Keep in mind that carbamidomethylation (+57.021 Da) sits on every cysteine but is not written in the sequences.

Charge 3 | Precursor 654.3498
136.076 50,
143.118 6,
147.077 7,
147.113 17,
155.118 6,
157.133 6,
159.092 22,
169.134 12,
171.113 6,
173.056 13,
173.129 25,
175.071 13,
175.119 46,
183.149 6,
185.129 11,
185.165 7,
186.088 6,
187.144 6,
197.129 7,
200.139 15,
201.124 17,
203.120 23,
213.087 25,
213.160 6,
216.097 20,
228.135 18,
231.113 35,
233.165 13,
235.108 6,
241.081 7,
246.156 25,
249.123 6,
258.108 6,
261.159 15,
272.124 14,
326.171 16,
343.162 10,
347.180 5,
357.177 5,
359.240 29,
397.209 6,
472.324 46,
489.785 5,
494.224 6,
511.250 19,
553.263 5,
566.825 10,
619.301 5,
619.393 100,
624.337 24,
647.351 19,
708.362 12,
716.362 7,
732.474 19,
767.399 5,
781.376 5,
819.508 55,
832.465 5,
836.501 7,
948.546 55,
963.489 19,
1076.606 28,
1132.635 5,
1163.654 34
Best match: SSPDLANISQESLFLIAR
Certainty: 99%
PTMs: none; Chemical formula: C86H141N23O29; Error: +0.5 ppm; Share of listed intensity explained: 63%; Cleavages seen: 11 of 17; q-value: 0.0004; Protein's organism: Nematostella vectensis
Peak labels: 175.119 is y1 | 246.156 is y2 | 359.240 is y3 | 472.324 is y4 | 619.393 is y5 | 732.474 is y6 | 819.508 is y7 | 948.546 is y8 | 1076.606 is y9 | 175.071 is b2 | 272.124 is b3 | 553.263 is b6-H2O | 781.376 is b8-NH3 | 147.077 is a2 | 157.133 is LA-CO internal | 173.129 is IS-CO internal | 185.129 is LA internal | 186.088 is AN internal | 200.139 is NI-CO internal | 201.124 is IS internal | 213.087 is PD internal | 216.097 is SQ internal | 228.135 is NI internal | 233.165 is LF-CO internal | 258.108 is QE internal | 261.159 is LF internal | 326.171 is PDL internal | 397.209 is PDLA internal | 511.250 is PDLAN internal | 624.337 is PDLANI internal

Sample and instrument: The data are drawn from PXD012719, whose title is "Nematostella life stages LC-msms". Material from Nematostella vectensis was analysed. Enzyme: trypsin. For these measurements the instrument was Q Exactive. Peaks come from MaxQuant's processed lists, in which most multiply charged fragments are given as 1+.